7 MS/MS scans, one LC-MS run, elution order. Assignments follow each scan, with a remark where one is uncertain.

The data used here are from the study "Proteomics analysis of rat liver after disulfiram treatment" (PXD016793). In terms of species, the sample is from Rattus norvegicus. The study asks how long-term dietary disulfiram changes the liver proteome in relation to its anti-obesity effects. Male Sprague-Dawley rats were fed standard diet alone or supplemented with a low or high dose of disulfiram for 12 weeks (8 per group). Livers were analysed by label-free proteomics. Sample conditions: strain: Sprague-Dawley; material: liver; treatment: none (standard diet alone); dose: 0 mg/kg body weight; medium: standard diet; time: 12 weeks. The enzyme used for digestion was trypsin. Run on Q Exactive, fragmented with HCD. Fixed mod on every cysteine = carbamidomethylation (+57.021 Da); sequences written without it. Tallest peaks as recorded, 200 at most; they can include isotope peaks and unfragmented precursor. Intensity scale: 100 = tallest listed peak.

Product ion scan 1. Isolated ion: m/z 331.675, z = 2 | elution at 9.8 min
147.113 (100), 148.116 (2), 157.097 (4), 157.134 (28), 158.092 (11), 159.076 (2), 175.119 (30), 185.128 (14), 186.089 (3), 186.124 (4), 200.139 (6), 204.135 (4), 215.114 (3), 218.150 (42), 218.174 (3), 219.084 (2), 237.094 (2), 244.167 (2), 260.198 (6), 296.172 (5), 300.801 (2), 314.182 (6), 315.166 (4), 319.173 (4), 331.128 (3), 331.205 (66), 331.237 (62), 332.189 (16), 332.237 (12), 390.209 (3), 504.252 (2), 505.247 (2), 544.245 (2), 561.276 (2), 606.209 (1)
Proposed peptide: unidentified
Precursor neutral mass: 661.335 Da

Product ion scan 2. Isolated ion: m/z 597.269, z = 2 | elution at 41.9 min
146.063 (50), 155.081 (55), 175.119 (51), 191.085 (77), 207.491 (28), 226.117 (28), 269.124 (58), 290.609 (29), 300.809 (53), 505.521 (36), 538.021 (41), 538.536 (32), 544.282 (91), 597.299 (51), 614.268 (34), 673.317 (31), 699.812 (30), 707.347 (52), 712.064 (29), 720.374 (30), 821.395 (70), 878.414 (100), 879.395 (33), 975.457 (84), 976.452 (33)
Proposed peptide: MSPGNYGNTPR
Estimated probability: 0.90
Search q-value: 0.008; Precursor neutral mass: 1192.523 Da
Ions assigned:
mz,ion
155.081,internal-PG
175.119,y(1)
191.085,a(2)
269.124,internal-PGN
544.282,y(5)
707.347,y(6)
821.395,y(7)
878.414,y(8)
975.457,y(9)

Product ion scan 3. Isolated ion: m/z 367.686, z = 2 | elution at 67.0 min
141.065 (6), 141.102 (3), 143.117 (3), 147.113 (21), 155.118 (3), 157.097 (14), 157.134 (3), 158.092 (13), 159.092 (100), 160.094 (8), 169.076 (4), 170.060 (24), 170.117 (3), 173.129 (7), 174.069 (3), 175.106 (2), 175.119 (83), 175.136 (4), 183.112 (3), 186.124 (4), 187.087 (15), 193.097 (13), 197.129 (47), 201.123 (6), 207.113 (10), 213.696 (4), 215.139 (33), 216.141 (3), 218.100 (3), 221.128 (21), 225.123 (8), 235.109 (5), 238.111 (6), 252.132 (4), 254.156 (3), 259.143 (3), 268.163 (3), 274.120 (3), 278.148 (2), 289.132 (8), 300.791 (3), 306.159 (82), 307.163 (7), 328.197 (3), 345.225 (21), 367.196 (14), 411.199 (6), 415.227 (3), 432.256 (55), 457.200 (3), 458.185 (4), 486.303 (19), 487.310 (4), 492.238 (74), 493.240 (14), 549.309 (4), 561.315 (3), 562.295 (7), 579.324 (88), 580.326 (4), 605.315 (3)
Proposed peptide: no reliable match
Precursor neutral mass: 733.357 Da

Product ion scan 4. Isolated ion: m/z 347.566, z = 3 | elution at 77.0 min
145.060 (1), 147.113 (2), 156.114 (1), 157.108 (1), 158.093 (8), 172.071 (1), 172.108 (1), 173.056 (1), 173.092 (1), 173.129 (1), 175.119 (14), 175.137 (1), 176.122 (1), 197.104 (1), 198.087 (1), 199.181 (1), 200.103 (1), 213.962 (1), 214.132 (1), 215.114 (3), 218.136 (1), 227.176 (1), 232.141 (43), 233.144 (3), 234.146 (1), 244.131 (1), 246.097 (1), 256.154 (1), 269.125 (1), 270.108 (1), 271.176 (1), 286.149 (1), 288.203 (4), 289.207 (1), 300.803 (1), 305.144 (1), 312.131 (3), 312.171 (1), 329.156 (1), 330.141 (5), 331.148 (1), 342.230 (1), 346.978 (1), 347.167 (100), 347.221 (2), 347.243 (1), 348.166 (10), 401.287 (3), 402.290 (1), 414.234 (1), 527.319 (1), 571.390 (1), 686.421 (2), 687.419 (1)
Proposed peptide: LIKDGLIIR
Estimated probability: 0.98
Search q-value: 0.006; Precursor neutral mass: 1039.676 Da
Ions assigned:
mz,ion
157.108,y(1)-H2O
158.093,y(1)-NH3
175.119,y(1)
176.122,y(1) iso1
199.181,a(2)
227.176,b(2)
271.176,y(2)-NH3
288.203,y(2)
289.207,y(2) iso1
401.287,y(3)
402.290,y(3) iso1
414.234,internal-IKDG
527.319,b(5)
571.390,y(5)
686.421,y(6)
687.419,y(6) iso1

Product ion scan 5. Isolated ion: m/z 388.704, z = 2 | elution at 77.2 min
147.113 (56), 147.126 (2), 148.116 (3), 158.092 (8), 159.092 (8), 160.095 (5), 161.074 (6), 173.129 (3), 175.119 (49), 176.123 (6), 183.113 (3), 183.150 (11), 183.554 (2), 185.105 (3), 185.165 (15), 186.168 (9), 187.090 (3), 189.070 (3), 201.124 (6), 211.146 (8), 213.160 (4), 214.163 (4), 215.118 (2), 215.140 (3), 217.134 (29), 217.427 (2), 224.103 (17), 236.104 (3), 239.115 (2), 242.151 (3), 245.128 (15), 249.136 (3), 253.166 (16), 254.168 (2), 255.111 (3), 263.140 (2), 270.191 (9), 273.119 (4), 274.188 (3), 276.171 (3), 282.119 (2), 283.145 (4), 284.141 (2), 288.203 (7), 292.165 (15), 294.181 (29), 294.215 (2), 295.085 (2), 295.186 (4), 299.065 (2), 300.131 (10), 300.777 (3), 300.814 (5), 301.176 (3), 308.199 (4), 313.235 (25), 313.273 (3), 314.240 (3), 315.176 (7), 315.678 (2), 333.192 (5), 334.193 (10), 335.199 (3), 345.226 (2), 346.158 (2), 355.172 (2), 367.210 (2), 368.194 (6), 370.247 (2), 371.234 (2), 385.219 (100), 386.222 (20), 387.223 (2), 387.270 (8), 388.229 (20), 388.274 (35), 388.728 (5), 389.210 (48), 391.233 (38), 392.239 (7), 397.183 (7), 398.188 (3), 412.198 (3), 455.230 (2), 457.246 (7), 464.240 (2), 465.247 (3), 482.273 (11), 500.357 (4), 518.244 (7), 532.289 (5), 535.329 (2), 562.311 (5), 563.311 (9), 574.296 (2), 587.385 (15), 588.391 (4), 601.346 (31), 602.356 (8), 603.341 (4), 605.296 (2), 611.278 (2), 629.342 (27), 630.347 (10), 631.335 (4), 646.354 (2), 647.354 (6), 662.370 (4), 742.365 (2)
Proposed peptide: none found
Precursor neutral mass: 775.393 Da

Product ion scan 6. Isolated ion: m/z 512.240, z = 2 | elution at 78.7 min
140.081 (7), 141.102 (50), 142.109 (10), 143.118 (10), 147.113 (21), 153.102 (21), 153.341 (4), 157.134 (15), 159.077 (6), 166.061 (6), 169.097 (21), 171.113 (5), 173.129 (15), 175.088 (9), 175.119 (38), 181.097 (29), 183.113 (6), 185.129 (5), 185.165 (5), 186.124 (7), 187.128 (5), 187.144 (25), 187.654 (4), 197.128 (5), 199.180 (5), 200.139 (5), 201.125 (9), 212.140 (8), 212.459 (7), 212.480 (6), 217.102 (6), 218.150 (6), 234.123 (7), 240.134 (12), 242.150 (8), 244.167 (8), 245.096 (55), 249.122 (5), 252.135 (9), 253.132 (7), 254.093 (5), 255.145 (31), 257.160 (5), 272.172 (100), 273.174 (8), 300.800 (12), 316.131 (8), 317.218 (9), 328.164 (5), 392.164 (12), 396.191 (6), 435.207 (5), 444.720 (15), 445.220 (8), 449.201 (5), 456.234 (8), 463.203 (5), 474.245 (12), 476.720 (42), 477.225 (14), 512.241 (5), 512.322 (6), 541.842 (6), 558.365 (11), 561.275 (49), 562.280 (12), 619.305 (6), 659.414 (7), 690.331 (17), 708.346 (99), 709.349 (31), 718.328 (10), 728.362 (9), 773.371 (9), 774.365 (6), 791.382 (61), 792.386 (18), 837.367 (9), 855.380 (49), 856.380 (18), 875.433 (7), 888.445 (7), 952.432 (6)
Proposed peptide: unidentified
Precursor neutral mass: 1022.465 Da

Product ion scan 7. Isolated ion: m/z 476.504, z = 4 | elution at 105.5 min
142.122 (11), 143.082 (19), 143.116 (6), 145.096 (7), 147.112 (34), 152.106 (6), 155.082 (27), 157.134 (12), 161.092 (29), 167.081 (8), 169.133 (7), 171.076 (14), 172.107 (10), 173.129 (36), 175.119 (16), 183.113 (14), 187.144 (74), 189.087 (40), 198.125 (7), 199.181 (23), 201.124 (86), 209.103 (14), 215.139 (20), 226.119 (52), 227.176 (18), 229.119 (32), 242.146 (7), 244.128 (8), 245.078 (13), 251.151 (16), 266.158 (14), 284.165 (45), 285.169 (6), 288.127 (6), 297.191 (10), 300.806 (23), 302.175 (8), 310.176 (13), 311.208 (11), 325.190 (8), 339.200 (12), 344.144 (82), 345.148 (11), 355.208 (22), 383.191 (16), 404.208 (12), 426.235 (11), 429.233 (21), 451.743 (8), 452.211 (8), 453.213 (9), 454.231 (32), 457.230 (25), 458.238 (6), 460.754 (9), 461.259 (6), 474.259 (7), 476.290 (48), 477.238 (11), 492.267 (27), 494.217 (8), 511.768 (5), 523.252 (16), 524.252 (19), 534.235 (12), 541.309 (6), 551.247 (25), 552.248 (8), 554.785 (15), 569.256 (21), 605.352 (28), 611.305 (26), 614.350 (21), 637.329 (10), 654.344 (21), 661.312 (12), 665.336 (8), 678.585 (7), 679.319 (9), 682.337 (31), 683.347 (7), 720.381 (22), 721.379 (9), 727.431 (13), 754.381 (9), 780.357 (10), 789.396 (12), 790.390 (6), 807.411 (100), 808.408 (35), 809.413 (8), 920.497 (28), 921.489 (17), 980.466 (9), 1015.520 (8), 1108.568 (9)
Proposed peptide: unidentified
Precursor neutral mass: 1901.987 Da